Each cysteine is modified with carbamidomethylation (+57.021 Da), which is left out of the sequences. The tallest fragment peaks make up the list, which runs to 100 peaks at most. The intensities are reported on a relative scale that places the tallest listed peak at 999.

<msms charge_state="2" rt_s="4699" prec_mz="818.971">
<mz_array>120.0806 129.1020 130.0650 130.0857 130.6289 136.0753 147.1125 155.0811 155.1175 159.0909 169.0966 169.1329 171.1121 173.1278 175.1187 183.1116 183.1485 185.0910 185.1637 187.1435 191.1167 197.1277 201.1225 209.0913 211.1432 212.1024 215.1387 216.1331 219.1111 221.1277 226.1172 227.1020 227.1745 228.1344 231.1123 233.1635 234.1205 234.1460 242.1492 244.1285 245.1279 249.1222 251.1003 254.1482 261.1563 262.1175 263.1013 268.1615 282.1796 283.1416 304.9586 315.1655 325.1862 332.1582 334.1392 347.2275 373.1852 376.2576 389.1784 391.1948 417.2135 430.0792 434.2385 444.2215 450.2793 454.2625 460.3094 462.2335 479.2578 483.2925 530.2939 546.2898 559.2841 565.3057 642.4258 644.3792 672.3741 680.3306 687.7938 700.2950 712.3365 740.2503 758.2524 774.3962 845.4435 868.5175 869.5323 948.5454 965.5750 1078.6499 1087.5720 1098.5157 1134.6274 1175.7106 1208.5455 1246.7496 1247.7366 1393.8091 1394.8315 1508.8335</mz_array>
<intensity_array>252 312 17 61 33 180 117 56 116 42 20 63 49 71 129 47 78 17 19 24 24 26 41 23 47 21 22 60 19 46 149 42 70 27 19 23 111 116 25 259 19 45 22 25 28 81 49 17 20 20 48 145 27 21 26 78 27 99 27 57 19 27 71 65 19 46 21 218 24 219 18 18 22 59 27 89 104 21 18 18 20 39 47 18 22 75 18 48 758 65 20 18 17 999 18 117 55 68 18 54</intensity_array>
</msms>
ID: KDFAPLPPEVLAALR
Conf.: very strong, 99%
Modified residues: none
Molecular formula: C77H125N19O20
Explained intensity: 58%
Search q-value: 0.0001
Source protein: Origin recognition complex subunit 1 (Orc1, Q9Z1N2)
Marked peaks: 1175.7106 [y11]; 965.5750 [y9]; 244.1285 [b2]; 120.0806 [imm. F]; 483.2925 [y9 2+]; 462.2335 [b4]; 226.1172 [b2-H2O]; 175.1187 [y1]; 1246.7496 [y12]; 672.3741 [b6]; 644.3792 [a6]; 183.1485 [internal-PL-CO]; 868.5175 [y8]; 434.2385 [a4]; 1393.8091 [y13]; 1078.6499 [y10]; 444.2215 [b4-H2O]; 216.1331 [a2]; 391.1948 [b3]; 1508.8335 [y14]; 263.1013 [internal-DF]; 948.5454 [y9-NH3]; 211.1432 [internal-PL]; 227.1020 [b2-NH3]; 642.4258 [y6]; 373.1852 [b3-H2O]; 334.1392 [internal-DFA]; 191.1167 [internal-FA-CO]; 559.2841 [b5]; 282.1796 [internal-APL]; 169.0966 [internal-AP]; 219.1111 [internal-FA]

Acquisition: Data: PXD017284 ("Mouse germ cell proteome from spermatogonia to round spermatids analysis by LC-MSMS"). Taxon: Mus musculus. Experimental condition: material: male germ cells; fraction: fraction 5. The proteins underwent trypsin digestion. Mass spectrometer: Q Exactive HF. Fragmentation method: HCD.